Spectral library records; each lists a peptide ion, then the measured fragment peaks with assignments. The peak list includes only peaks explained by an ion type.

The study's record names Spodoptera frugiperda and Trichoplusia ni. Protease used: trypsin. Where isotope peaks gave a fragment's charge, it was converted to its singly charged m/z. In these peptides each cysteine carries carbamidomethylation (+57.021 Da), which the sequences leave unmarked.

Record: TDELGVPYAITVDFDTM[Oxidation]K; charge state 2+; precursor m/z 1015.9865
129.102=4 y1-H2O,217.082=16 b2,
233.129=6 PY-CO internal,245.076=8 DE internal,
261.123=7 PY internal,300.156=5 ELG internal,
332.161=16 PYA internal,346.125=23 b3,
358.160=5 DEL internal,395.195=5 y3,
445.244=7 PYAI internal,498.219=12 b5-H2O,
516.231=17 b5,593.290=10 y5-CH4SO,
657.294=7 y5,708.320=10 y6-CH4SO,
772.317=12 y6,807.392=6 y7-CH4SO,
871.389=4 y7,908.439=17 y8-CH4SO,
972.438=14 y8,1085.524=6 y9,
1092.559=6 y10-CH4SO,1156.557=10 y10,
1352.675=100 y12-CH4SO,1398.657=6 y12-H2O,
1416.673=72 y12
Match probability: 0.99

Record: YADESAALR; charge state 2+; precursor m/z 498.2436
136.076=71 imm. Y,175.119=8 y1,
187.070=1 AD internal,207.113=45 a2,
217.083=3 ES internal,235.108=14 b2,
245.076=4 DE internal,271.177=3 y2-NH3,
288.203=2 y2,332.110=2 DES internal,
342.214=2 y3-NH3,350.135=9 b3,
359.242=4 y3,430.276=10 y4,
517.310=28 y5,628.340=5 y6-H2O,
646.352=27 y6,743.365=5 y7-H2O,
761.380=100 y7,814.405=3 y8-H2O,
832.416=56 y8
Match probability: 0.99

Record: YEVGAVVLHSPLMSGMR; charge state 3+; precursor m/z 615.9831
136.076=66 imm. Y,175.118=3 y1,
225.099=2 HS internal,228.135=16 VGA internal,
251.149=2 LH internal,265.119=66 a2,
293.114=62 b2,327.202=20 VGAV internal,
350.219=2 VLH internal,450.213=2 y4,
581.255=5 y5,614.317=6 y11++,
663.856=6 y12++,718.876=3 y14-H2O++,
768.410=3 y15-H2O++,791.393=60 y7,
878.421=64 y8,997.474=12 y9-H2O,
1015.483=100 y9,1110.556=5 y10-H2O,
1128.567=54 y10,1227.637=22 y11,
1454.770=34 y14,1553.835=54 y15,
1682.872=9 y16
Match probability: 0.99

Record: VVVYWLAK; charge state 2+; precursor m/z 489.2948
129.103=4 y1-H2O,130.086=2 y1-NH3,
136.076=3 imm. Y,147.113=6 y1,
159.092=16 imm. W,171.149=89 a2,
199.144=39 b2,218.150=12 y2,
235.143=5 VY-CO internal,263.139=9 VY internal,
272.176=4 WL-CO internal,298.213=3 b3,
300.171=5 WL internal,322.154=4 YW-CO internal,
331.234=22 y3,350.150=12 YW internal,
362.209=2 VVY internal,371.208=3 WLA internal,
449.219=30 VYW internal,463.235=8 YWL internal,
517.313=26 y4,534.269=4 YWLA internal,
548.288=4 VVYW internal,562.305=12 VYWL internal,
680.378=40 y5,779.446=100 y6,
878.514=23 y7
Match probability: 0.99